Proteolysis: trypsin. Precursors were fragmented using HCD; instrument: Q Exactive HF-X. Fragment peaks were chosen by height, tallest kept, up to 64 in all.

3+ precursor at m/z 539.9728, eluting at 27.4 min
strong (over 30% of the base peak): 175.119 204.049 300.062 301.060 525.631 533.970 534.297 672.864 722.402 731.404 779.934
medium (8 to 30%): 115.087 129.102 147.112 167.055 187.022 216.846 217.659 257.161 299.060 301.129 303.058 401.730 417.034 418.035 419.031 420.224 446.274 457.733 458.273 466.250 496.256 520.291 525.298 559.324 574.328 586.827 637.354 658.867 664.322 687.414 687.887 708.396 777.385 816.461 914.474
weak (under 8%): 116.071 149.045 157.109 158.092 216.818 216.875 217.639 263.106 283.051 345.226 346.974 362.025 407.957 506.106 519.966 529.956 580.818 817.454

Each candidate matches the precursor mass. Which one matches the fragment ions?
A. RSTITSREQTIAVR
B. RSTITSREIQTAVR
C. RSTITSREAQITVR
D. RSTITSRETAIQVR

B, RSTITSREIQTAVR. b and y ions with a match: 14 for A, 17 for B, 13 for C and 13 for D.

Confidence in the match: 0.99
Explained peaks: 175.119 -> y(1), 345.226 -> y(3), 446.274 -> y(4), 574.328 -> y(5), 687.414 -> y(6), 816.461 -> y(7), 580.818 -> y(10)++, 687.887 -> y(12)++, 731.404 -> y(13)++, 458.273 -> b(4), 559.324 -> b(5), 401.730 -> b(7)++, 466.250 -> b(8)++, 586.827 -> b(10)++, 637.354 -> b(11)++, 672.864 -> b(12)++, 722.402 -> b(13)++, 157.109 -> y(1)-H2O, 158.092 -> y(1)-NH3, 257.161 -> y(2)-NH3, 914.474 -> b(8)-NH3, 457.733 -> b(8)-NH3++, 533.970 -> precursor-H2O+++, 534.297 -> precursor-NH3+++